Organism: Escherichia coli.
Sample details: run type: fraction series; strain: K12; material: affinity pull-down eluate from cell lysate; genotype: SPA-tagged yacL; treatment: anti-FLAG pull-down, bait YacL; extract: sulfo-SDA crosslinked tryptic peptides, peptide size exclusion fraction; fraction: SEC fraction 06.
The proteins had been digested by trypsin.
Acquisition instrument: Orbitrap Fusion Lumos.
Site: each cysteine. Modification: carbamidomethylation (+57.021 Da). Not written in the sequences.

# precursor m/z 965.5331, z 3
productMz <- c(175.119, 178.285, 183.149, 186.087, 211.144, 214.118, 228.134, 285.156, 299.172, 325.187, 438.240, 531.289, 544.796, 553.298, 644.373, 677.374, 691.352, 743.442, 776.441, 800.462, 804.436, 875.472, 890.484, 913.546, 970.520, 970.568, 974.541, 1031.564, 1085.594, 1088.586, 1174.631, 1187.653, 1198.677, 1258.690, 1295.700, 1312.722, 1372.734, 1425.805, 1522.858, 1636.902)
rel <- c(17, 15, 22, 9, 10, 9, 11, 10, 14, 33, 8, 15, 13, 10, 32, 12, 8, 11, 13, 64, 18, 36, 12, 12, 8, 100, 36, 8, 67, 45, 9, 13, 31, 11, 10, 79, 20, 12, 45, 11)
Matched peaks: y1 175.119; y4 531.289; y5 644.373; y6 743.442; y7 800.462; y8 913.546; y9 970.568; y10 1085.594; y11 1198.677; y12 1312.722; y13 1425.805; y14 1522.858; y15 1636.902; b6 691.352; b7 804.436; b8 875.472; b8++ 438.240; b9 974.541; b10 1031.564; b11 1088.586; b11++ 544.796; b12 1187.653; b13 1258.690; b14 1372.734; y12-NH3 1295.700; a7 776.441; int. PI-CO 183.149; int. AN 186.087; int. PI 211.144; int. VGG 214.118; int. NL 228.134; int. VAN 285.156; int. NLA 299.172; int. NPI 325.187; int. PINLD 553.298
Assignment: TPHIQNLAVGGVANPINLDGLGVLNLER
Est. probability: 99%
Also possible: none close
Formula: C127H212N38O39
Calculated monoisotopic mass: 2893.5774 Da
Mass error: +0.0 ppm
Explained intensity: 94%
Source protein: Hydrogenase-2 large chain (hybC, P0ACE1)
Taxon: Escherichia coli